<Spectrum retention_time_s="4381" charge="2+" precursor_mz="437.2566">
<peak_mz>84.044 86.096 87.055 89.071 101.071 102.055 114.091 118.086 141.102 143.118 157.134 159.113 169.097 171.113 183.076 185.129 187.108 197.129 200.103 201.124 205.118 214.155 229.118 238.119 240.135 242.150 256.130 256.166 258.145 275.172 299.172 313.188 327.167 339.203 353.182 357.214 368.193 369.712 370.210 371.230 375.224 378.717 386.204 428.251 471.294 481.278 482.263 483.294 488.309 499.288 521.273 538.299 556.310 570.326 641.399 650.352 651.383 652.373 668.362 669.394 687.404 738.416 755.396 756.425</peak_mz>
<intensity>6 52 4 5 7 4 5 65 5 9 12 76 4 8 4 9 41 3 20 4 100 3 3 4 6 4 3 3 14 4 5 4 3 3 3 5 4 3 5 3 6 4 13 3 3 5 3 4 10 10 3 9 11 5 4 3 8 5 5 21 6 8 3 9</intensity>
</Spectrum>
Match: SVAQIGISV (99%)
PTMs: none; Elemental formula: C38H68N10O13; Calculated monoisotopic mass: 872.4967 Da; Share of listed intensity explained: 85%; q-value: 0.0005; Protein: Protein Hikeshi (HIKESHI, Q53FT3); Position in protein: 107-115; Species: Homo sapiens; Residues whose order the peaks leave open: S1-V2
Fragment annotation: Q-17 immonium = 84.044, L/I immonium = 86.096, Q immonium = 101.071, y1 = 118.086, int. VA-28 = 143.118, a2 = 159.113, b2-18 = 169.097, int. VA = 171.113, b2 = 187.108, int. AQ = 200.103, int. IS = 201.124, y2 = 205.118, int. QI-28 = 214.155, b3-18 = 240.135, int. QI = 242.150, b3 = 258.145, int. VAQ = 299.172, int. AQI = 313.188, y4-18 = 357.214, b4-18 = 368.193, int. AQIG = 370.210, int. IGIS = 371.230, y4 = 375.224, b4 = 386.204, parent-18^2 = 428.251, a5 = 471.294, b5-18 = 481.278, b5-17 = 482.263, y5 = 488.309, b5 = 499.288, b6-18 = 538.299, b6 = 556.310, a7 = 641.399, b7-18 = 651.383, b7-17 = 652.373, b7 = 669.394, y7 = 687.404, b8-18 = 738.416, b8 = 756.425

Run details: The sample analysed here came from Homo sapiens. Sample details: run type: fraction series; strain: SK-N-MC expressing HLA-A*02:01; material: cells; health: Ewing sarcoma; treatment: interferon gamma; dose: 100 IU/mL; time: 24 h; extract: HLA class I peptides (bb7.2 immunoprecipitation); fraction: 10. The analysis was done without digesting the sample with a protease. MS instrument: Orbitrap Fusion | fragmentation: HCD.